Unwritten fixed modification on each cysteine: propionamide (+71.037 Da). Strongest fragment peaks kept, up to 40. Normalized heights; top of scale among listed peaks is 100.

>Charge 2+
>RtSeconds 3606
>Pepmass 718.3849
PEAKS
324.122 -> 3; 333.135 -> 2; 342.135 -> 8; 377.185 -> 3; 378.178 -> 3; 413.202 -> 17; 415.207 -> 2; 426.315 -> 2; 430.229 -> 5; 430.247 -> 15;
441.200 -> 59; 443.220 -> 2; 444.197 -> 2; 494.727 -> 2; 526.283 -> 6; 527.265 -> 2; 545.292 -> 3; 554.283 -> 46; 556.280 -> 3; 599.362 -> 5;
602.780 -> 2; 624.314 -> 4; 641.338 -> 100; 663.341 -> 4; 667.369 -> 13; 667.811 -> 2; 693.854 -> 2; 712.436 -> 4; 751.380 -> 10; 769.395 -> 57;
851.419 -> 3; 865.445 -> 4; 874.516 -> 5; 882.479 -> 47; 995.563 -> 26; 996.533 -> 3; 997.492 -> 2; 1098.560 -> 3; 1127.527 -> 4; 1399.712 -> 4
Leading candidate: (-17.03)-QTEVLLQPNPSAR
Match probability: 0.99
Competing matches: none in contention
Modified residues: cyclisation to pyroglutamate on the N-terminus | Formula: C62H102N18O21 | Explained intensity: 85% | Bonds covered: 6 of 12 | Protein: Endophilin-B2 (SH3GLB2, Q9NR46) | Position in protein: 59-71 | Organism: Homo sapiens | Neutral mass: 1434.755 Da | Residues whose order the peaks leave open: Q1-E3, P8-N9, P10-R13
Peak identities: 324.122: b_3-H2O, 342.135: b_3, 413.202: a_4, 430.247: y_4, 441.200: b_4, 526.283: y_5-H2O, 527.265: y_5-NH3, 554.283: b_5, 624.314: y_6-NH3, 641.338: y_6, 667.369: b_6, 751.380: y_7-H2O, 769.395: y_7, 865.445: y_8-NH3, 882.479: y_8, 995.563: y_9

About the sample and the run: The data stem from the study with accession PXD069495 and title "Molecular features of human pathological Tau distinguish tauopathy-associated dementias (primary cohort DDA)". Taxon: Homo sapiens. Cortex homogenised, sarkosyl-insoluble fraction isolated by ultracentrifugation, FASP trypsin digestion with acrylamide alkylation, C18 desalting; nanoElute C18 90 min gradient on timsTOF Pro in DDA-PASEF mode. Conditions of this sample: material: cerebral cortex; clinical group: Alzheimer disease; extract: sarkosyl-insoluble fraction. For digestion, trypsin was used. The spectra were recorded on timsTOF Pro.